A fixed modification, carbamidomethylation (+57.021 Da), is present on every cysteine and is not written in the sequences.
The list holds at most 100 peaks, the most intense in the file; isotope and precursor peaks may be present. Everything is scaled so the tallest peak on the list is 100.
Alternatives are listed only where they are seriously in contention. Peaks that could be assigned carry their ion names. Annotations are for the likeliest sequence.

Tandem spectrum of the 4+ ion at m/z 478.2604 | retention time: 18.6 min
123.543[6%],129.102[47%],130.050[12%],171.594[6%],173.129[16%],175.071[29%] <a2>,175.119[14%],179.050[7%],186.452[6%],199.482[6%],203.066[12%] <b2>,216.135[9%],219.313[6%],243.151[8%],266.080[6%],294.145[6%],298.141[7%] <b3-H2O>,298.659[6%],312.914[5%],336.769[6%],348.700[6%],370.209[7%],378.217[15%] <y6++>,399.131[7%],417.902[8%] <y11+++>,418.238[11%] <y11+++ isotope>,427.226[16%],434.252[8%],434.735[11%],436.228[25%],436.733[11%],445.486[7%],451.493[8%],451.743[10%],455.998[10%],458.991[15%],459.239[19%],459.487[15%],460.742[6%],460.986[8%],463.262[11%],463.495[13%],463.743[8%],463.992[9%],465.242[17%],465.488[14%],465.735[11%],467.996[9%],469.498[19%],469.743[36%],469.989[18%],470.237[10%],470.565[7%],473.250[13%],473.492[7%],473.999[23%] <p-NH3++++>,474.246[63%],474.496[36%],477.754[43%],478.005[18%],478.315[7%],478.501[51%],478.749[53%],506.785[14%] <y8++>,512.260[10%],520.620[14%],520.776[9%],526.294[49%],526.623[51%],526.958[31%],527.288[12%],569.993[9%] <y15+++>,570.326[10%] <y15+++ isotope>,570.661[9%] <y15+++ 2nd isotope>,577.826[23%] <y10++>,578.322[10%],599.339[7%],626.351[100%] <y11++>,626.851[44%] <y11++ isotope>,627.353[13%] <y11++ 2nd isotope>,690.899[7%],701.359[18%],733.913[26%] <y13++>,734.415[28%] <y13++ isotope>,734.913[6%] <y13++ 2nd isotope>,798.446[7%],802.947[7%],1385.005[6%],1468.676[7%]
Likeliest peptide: DSLQSKPAAKEHRRSLS
ID confidence: good
PTMs: none
Chemical formula: C79H136N28O27
Calculated monoisotopic mass: 1909.0130 Da
Matched intensity: 26%
Cleavages seen: 6 of 16
Protein: Unconventional myosin-Va isoform X1 (LOC113499869, A0A7E5W6V9)
Location: 1087-1103
Observed mass: 1909.012 Da
Stretches of unproven order: D1-S2, L3-Q4, S5-K6, K10-E11, H12-S17

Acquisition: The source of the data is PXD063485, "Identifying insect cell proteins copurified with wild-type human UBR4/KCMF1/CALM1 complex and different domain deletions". The sample was prepared from Trichoplusia ni. The sample: strain: High Five cells; material: purified recombinant human UBR4/KCMF1/CALM1 complex with copurified insect proteins; extract: HisTrap affinity and size-exclusion purification. Protease: Asp-N. Tandem mass spectra were obtained on Orbitrap Exploris 480 by means of HCD fragmentation.